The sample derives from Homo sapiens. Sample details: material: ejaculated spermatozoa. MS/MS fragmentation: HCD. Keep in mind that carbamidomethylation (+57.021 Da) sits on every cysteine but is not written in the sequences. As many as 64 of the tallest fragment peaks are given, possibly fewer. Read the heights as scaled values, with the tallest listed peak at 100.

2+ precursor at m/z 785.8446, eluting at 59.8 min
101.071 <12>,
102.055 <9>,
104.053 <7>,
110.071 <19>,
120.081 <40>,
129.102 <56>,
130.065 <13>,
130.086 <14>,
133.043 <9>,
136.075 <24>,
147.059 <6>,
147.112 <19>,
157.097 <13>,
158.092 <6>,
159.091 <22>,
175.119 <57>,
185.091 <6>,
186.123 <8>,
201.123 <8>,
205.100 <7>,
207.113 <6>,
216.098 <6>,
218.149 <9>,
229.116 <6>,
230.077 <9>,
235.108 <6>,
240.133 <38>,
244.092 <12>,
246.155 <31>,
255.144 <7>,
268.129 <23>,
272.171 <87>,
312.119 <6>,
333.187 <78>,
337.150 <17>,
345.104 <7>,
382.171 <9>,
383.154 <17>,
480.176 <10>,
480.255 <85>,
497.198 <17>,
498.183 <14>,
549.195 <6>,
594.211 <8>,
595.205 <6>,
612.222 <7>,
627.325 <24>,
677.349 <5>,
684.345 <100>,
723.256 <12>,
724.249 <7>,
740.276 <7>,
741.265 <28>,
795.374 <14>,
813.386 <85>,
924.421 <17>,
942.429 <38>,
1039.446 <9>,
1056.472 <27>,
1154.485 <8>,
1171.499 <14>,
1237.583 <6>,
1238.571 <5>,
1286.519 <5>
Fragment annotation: 101.07: a1, 102.06: imm E, 120.08: imm F, 129.10: internal-GV-CO, 157.10: internal-GV, 158.09: a2, 175.12: y1, 207.11: internal-FS-CO, 216.10: internal-NE-CO, 230.08: internal-DN, 235.11: internal-FS, 244.09: internal-NE, 246.16: y2, 268.13: b3-NH3, 333.19: y3, 345.10: internal-N[+0.9840]DN, 382.17: b4-H2O, 383.15: b4-NH3, 480.26: y4, 497.20: b5-H2O, 498.18: b5-NH3, 612.22: b6-NH3, 627.33: y5, 684.35: y6, 740.28: b7-H2O, 741.27: b7-NH3, 795.37: y7-H2O, 813.39: y7, 924.42: y8-H2O, 942.43: y8, 1039.45: y9-NH3, 1056.47: y9, 1171.50: y10, 1286.52: y11
Interpretation: QGVN[+0.9840]DNEEGFFSAR (strong, 95%)
Matched intensity: 69% | Bond coverage: 11 of 13 | Protein match: Fibrinogen beta chain (FGB, P02675) | Order not fixed by the main ion series: Q1-V3